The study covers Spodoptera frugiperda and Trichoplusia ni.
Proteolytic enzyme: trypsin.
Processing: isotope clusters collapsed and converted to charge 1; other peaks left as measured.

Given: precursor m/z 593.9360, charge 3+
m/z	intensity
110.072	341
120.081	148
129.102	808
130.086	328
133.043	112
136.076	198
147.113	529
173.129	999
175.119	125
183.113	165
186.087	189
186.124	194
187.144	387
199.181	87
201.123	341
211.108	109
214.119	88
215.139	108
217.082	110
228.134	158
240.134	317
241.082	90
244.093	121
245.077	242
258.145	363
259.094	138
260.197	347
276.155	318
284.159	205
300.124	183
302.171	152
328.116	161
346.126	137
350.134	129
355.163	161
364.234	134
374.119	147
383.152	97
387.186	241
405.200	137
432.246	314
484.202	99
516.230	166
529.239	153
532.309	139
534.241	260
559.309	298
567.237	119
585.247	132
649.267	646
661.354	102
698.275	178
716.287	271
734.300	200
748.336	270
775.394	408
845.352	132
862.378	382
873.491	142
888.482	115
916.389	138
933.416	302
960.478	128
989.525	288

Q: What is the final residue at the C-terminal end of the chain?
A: Lysine, i.e. K.

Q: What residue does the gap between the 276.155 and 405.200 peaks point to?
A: The distance between the peaks is 129.045, which fits the residue mass of glutamate (E), 129.043.

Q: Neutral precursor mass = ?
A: (m/z − 1.00728) × 3 = 1778.786 Da.

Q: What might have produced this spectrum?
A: {"EKDETMLANVDEEEK": 0.99}

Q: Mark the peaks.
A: 147.113 y1; 276.155 y2; 405.200 y3; 534.241 y4; 649.267 y5; 748.336 y6; 862.378 y7; 933.416 y8; 258.145 b2; 734.300 b6; 129.102 y1-H2O; 130.086 y1-NH3; 387.186 y3-H2O; 516.230 y4-H2O; 845.352 y7-NH3; 916.389 y8-NH3; 240.134 b2-H2O; 355.163 b3-H2O; 484.202 b4-H2O; 585.247 b5-H2O; 716.287 b6-H2O; 328.116 int(DET-H2O); 346.126 int(DET); 374.119 int(DEE)

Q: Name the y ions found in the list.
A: y1, y2, y3, y4, y5, y6, y7 and y8.

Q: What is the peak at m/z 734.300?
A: The ion observed at m/z 734.300 is b6. It represents the first 6 residues (EKDETM), charge 1+.

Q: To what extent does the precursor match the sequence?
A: The m/z should be 593.9366 in theory, so the error is -1.0 ppm.

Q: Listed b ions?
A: b2 and b6.